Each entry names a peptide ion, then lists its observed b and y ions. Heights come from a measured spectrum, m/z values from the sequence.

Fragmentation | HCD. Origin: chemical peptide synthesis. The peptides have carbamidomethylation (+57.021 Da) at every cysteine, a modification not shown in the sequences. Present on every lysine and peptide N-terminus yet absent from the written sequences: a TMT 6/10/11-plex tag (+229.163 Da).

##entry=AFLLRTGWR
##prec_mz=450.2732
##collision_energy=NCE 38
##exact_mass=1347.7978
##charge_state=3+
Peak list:
175.119 , 519 y1;
301.207 , 340 b1;
338.188 , 40 y5 2+;
361.198 , 60 y2;
394.730 , 50 y6 2+;
415.776 , 120 b5 2+;
418.220 , 300 y3;
448.276 , 999 b2;
451.272 , 80 y7 2+;
494.811 , 210 b7 2+;
519.267 , 599 y4;
524.806 , 190 y8 2+;
561.360 , 759 b3;
587.850 , 190 b8 2+;
674.444 , 160 b4

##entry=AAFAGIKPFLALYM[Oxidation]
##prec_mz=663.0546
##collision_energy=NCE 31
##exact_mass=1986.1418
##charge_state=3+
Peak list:
166.053 , 450 y1;
301.207 , 20 b1;
329.117 , 500 y2;
372.244 , 20 b2;
442.201 , 60 y3;
513.238 , 20 y4;
519.313 , 30 b3;
559.360 , 739 b7 2+;
590.350 , 30 b4;
647.371 , 40 b5;
681.421 , 190 b9 2+;
737.963 , 330 b10 2+;
773.482 , 999 b11 2+;
830.024 , 839 b12 2+;
870.443 , 30 y7;
911.555 , 130 b13 2+;
1117.713 , 20 b7

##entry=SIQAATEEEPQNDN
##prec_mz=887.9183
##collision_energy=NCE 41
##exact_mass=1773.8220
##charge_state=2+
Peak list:
133.061 , 60 y1;
248.088 , 40 y2;
317.202 , 430 b1;
362.131 , 40 y3;
430.286 , 490 b2;
490.189 , 30 y4;
558.345 , 999 b3;
587.242 , 150 y5;
629.382 , 799 b4;
700.419 , 609 b5;
801.467 , 320 b6;
930.509 , 270 b7;
1059.552 , 240 b8;
1188.595 , 80 b9

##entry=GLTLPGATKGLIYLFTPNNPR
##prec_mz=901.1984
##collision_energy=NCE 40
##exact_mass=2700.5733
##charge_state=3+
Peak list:
175.119 , 100 y1;
272.172 , 270 y2;
287.192 , 300 b1;
386.215 , 70 y3;
400.276 , 420 b2;
500.258 , 20 y4;
501.323 , 999 b3;
597.310 , 330 y5;
614.407 , 729 b4;
649.416 , 140 b9 2+;
677.927 , 350 b10 2+;
698.358 , 170 y6;
711.460 , 40 b5;
734.469 , 500 b11 2+;
768.482 , 110 b6;
791.011 , 450 b12 2+;
839.519 , 100 b7;
845.426 , 250 y7;
872.542 , 410 b13 2+;
881.514 , 100 y13 2+;
929.084 , 210 b14 2+;
932.038 , 60 y14 2+;
940.567 , 70 b8;
958.510 , 250 y8;
996.067 , 50 y16 2+;
1002.619 , 90 b15 2+;
1044.594 , 559 y17 2+;
1053.142 , 40 b16 2+;
1101.136 , 80 y18 2+;
1121.574 , 430 y9;
1151.660 , 60 y19 2+;
1208.202 , 20 y20 2+;
1234.658 , 250 y10;
1264.238 , 30 b20 2+;
1347.742 , 80 y11;
1404.763 , 250 y12;
1762.021 , 20 y13

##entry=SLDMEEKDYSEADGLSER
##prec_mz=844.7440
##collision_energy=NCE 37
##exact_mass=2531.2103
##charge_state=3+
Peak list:
175.119 , 390 y1;
304.162 , 40 y2;
317.202 , 170 b1;
391.194 , 50 y3;
430.286 , 80 b2;
504.278 , 20 y4;
545.313 , 509 b3;
561.299 , 999 y5;
646.352 , 70 b7 2+;
676.354 , 90 b4;
703.866 , 410 b8 2+;
747.363 , 120 y7;
785.397 , 80 b9 2+;
799.897 , 70 y12 2+;
805.396 , 100 b5;
828.913 , 50 b10 2+;
864.418 , 60 y13 2+;
876.406 , 30 y8;
893.435 , 110 b11 2+;
928.953 , 60 b12 2+;
934.439 , 70 b6;
963.438 , 70 y9;
986.466 , 240 b13 2+;
994.459 , 130 y15 2+;
1014.977 , 120 b14 2+;
1051.973 , 40 y16 2+;
1071.519 , 30 b15 2+;
1108.515 , 40 y17 2+;
1126.501 , 170 y10;
1179.557 , 90 b17 2+;
1241.528 , 40 y11

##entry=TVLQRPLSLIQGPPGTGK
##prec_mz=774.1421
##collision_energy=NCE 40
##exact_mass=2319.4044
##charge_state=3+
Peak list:
331.218 , 300 b1;
344.713 , 150 y5 2+;
376.276 , 350 y1;
393.240 , 320 y6 2+;
414.269 , 110 b5 2+;
430.286 , 330 b2;
433.297 , 360 y2;
519.337 , 50 b7 2+;
534.345 , 220 y3;
543.370 , 280 b3;
562.853 , 210 b8 2+;
591.366 , 390 y4;
619.395 , 310 b9 2+;
642.380 , 10 y11 2+;
671.429 , 240 b4;
675.937 , 220 b10 2+;
688.419 , 999 y5;
739.966 , 280 b11 2+;
747.448 , 10 y13 2+;
785.472 , 460 y6;
817.004 , 50 b13 2+;
825.499 , 40 y14 2+;
827.530 , 80 b5;
842.493 , 370 y7;
865.530 , 10 b14 2+;
889.528 , 30 y15 2+;
894.041 , 20 b15 2+;
944.565 , 20 b16 2+;
946.070 , 30 y16 2+;
970.552 , 70 y8;
973.075 , 20 b17 2+;
995.604 , 30 y17 2+;
1083.636 , 170 y9;
1124.699 , 60 b8;
1196.720 , 20 y10;
1237.783 , 90 b9;
1350.867 , 90 b10;
1478.926 , 50 b11;
1493.889 , 20 y13;
1535.947 , 90 b12

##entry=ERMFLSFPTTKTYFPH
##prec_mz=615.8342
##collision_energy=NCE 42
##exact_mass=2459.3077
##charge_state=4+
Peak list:
156.077 , 999 y1;
253.130 , 529 y2;
258.161 , 80 b2 2+;
323.681 , 20 b3 2+;
359.213 , 30 b1;
397.215 , 70 b4 2+;
400.198 , 20 y3;
453.757 , 80 b5 2+;
497.273 , 400 b6 2+;
515.314 , 20 b2;
561.811 , 80 y7 2+;
570.807 , 519 b7 2+;
599.676 , 300 b11 3+;
633.359 , 320 b12 3+;
646.354 , 10 b3;
660.861 , 60 y9 2+;
669.858 , 60 b9 2+;
687.713 , 100 b13 3+;
720.381 , 40 b10 2+;
736.736 , 20 b14 3+;
793.423 , 30 b4;
899.010 , 30 b11 2+;
906.507 , 40 b5;
949.534 , 50 b12 2+;
993.539 , 120 b6;
1140.607 , 90 b7

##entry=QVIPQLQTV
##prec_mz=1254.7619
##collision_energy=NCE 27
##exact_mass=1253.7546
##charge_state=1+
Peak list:
358.229 , 60 b1;
457.297 , 200 b2;
460.277 , 10 y4;
570.381 , 999 b3;
685.388 , 300 y6;
795.493 , 100 b5;
798.472 , 50 y7;
908.577 , 150 b6;
1036.635 , 110 b7;
1137.683 , 70 b8

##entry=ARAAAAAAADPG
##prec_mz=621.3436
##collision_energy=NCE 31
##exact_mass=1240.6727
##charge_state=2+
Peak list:
173.092 , 290 y2;
288.119 , 60 y3;
406.751 , 20 b7 2+;
442.269 , 60 b8 2+;
477.788 , 60 b9 2+;
535.301 , 999 b10 2+;
583.828 , 20 b11 2+;
812.494 , 20 b7;
883.531 , 20 b8;
954.568 , 40 b9;
1069.595 , 180 b10

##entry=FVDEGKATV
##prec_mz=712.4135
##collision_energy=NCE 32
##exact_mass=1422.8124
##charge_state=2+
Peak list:
219.134 , 10 y2;
377.239 , 629 b1;
476.307 , 330 b2;
567.832 , 400 b6 2+;
591.334 , 999 b3;
603.350 , 539 b7 2+;
647.429 , 60 y4;
653.874 , 659 b8 2+;
704.450 , 370 y5;
720.377 , 270 b4;
777.398 , 50 b5;
833.493 , 599 y6;
948.520 , 270 y7;
1047.588 , 280 y8

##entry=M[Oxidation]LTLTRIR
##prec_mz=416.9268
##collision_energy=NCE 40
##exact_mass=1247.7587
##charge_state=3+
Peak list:
175.119 , 999 y1;
222.656 , 169 y3 2+;
273.180 , 91 y4 2+;
288.203 , 324 y2;
329.722 , 973 y5 2+;
377.206 , 234 b1;
380.245 , 285 y6 2+;
436.787 , 363 y7 2+;
444.304 , 39 y3;
490.290 , 104 b2;
545.352 , 143 y4;
591.337 , 39 b3;
658.436 , 104 y5;
759.484 , 130 y6;
872.568 , 65 y7

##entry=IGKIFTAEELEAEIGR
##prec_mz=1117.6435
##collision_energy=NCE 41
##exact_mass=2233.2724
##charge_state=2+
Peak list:
175.119 , 549 y1;
232.140 , 220 y2;
343.254 , 430 b1;
345.224 , 679 y3;
400.276 , 150 b2;
474.267 , 120 y4;
545.304 , 799 y5;
659.910 , 539 b8 2+;
674.347 , 120 y6;
724.432 , 999 b9 2+;
757.534 , 649 b3;
780.974 , 390 b10 2+;
787.431 , 380 y7;
845.495 , 539 b11 2+;
870.618 , 230 b4;
881.014 , 160 b12 2+;
916.473 , 230 y8;
945.535 , 70 b13 2+;
946.520 , 90 y15 2+;
1017.686 , 140 b5;
1045.516 , 50 y9;
1116.553 , 130 y10;
1118.734 , 80 b6;
1189.771 , 40 b7;
1217.601 , 110 y11;
1318.813 , 70 b8;
1364.669 , 140 y12;
1447.856 , 50 b9;
1477.753 , 70 y13

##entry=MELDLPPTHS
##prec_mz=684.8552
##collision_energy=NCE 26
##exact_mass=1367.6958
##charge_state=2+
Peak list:
243.109 , 260 y2;
441.209 , 100 y4;
490.253 , 30 b2;
538.262 , 440 y5;
603.337 , 20 b3;
632.334 , 210 b9 2+;
651.346 , 310 y6;
718.364 , 839 b4;
831.448 , 999 b5;
928.501 , 120 b6;
1008.500 , 30 y9;
1126.602 , 370 b8

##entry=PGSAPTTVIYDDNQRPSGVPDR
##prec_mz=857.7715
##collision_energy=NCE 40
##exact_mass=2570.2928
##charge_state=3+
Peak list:
175.119 , 999 y1;
290.146 , 30 y2;
384.244 , 80 b2;
387.199 , 250 y3;
471.276 , 350 b3;
506.270 , 40 y9 2+;
542.314 , 460 b4;
563.292 , 360 y10 2+;
620.805 , 260 y11 2+;
727.373 , 490 y7;
740.414 , 140 b6;
759.850 , 40 y13 2+;
841.462 , 280 b7;
865.926 , 40 y15 2+;
922.971 , 40 b15 2+;
940.530 , 220 b8;
1015.500 , 80 y18 2+;
1053.614 , 110 b9;
1125.576 , 40 y10;
1199.098 , 120 b21 2+;
1240.603 , 50 y11;
1446.731 , 50 b12